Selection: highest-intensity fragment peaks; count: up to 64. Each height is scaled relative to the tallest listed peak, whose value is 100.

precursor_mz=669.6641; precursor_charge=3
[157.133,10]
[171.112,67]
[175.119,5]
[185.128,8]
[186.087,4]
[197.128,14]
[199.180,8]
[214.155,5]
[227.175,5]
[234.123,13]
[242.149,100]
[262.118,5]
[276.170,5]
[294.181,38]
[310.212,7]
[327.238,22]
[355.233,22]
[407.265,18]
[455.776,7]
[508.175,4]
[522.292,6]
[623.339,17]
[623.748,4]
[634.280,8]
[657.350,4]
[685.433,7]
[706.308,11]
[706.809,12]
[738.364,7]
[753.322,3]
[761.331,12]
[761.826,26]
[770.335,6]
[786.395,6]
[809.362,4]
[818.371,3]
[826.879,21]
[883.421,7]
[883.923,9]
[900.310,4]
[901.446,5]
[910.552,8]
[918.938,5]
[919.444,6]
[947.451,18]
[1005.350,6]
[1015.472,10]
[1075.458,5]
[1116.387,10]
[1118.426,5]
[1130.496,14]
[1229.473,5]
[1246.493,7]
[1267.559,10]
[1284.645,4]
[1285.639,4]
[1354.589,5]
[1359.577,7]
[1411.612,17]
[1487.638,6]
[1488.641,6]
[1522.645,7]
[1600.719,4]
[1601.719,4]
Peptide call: IGALLQGSHDNYDTDLFK (99%)
Chemical formula: C89H135N23O30
Monoisotopic mass: 2005.9745 Da
Precursor error: -2.0 ppm
Bond coverage: 15 of 17
Organism: Ruegeria pomeroyi
Annotated peaks: 157.13 int. AL-28, 171.11 b2, 185.13 int. AL, 186.09 int. QG, 199.18 int. LL-28, 214.16 a3, 227.18 int. LL, 242.15 b3, 276.17 y2-18, 294.18 y2, 327.24 a4, 355.23 b4, 407.27 y3, 522.29 y4, 623.34 y5, 634.28 y10^2, 706.31 y12^2, 706.81 y12^2 13C, 738.36 y6, 761.33 y13-18^2, 761.83 y13-17^2, 770.34 y13^2, 818.37 y14-17^2, 826.88 y14^2, 883.42 y15^2, 883.92 y15^2 13C, 918.94 y16^2, 919.44 y16^2 13C, 947.45 y17^2, 1015.47 y8, 1130.50 y9, 1267.56 y10, 1354.59 y11, 1411.61 y12, 1522.65 y13-17, 1600.72 b15, 1601.72 b15 13C

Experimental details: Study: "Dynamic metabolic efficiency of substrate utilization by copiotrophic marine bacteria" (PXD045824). Species in the dataset: Alteromonas macleodii and Ruegeria pomeroyi DSS-3. Experimental condition: strain: DSS-3; material: cells; medium: acetate. Proteolysis was carried out with trypsin. Spectra were acquired on Orbitrap Fusion.